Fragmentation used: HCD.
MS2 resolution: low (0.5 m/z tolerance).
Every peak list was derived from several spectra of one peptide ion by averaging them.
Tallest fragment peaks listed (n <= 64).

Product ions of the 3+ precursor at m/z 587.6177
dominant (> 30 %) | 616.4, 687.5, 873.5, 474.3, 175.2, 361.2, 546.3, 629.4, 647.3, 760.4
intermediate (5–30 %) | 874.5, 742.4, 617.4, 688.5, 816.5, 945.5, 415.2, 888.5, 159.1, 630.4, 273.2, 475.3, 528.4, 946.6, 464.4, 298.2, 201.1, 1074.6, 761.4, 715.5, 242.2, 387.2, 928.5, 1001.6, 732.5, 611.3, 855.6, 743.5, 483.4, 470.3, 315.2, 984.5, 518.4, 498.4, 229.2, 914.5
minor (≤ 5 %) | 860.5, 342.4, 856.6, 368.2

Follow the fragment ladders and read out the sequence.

Precursor record: m/z 587.6177 | charge 3+ | neutral mass 1759.831 Da.

y-ion series, C-terminus onward, starting at 19.018 (water plus a proton):
y1 175.2: +156.2 = R
y ion 361.2: +186.0 = a mass that would fit W, or A + D, or E + G, or S + V
y ion 474.3: +113.1 = L/I
y ion 616.4: +142.1 = possibly A + A
y ion 687.5: +71.1 = A
y ion 816.5: +129.0 = E
y ion 873.5: +57.0 = G
y ion 1001.6: +128.1 = K/Q
The whole peptide (MH+) lies 759.2 above the last y ion, matching an unresolved gap

b series, N-terminal residue first, counted from a proton (1.007):
b ion 415.2: +414.2 = an unresolved gap
b ion 546.3: +131.1 = M
b ion 647.3: +101.0 = T
b ion 760.4: +113.1 = L/I
b ion 888.5: +128.1 = K/Q
b ion 945.5: +57.0 = G
b ion 1074.6: +129.1 = E

Partial sequence: {414.2}MTL(K/Q)GEA{142.1}L{186.0}R. L stands for leucine or isoleucine, which have the same mass.

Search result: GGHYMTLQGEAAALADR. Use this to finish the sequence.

- GGHY: calculated 414.165, observed 414.2
- AA: calculated 142.074, observed 142.1
- AD: calculated 186.064, observed 186.0
Total: 1759.831 Da calculated, 1759.831 Da from the precursor.

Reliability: confident
Fragment assignments:
616.4,y6+
687.5,y7+
873.5,y9+
474.3,y4+
175.2,y1+
361.2,y3+
546.3,b5+
629.4,b6-H2O+
647.3,b6+
760.4,b7+
874.5,y9+ iso1
742.4,b7-H2O+
617.4,y6+ iso1
688.5,y7+ iso1
816.5,y8+
945.5,b9+
415.2,b4+
888.5,b8+
630.4,b6-H2O+ iso1
273.2,y2-NH3+ or y5++
475.3,y4+ iso1
528.4,y5-NH3+ or b5-H2O+
946.6,b9+ iso1
464.4,b9-H2O++
1074.6,b10+
761.4,b7+ iso1
387.2,a4+
1001.6,y10+
732.5,a7+
855.6,y9-H2O+
743.5,b7-H2O+ iso1
984.5,y10-NH3+
518.4,a5+
860.5,a8+
856.6,y9-H2O+ iso1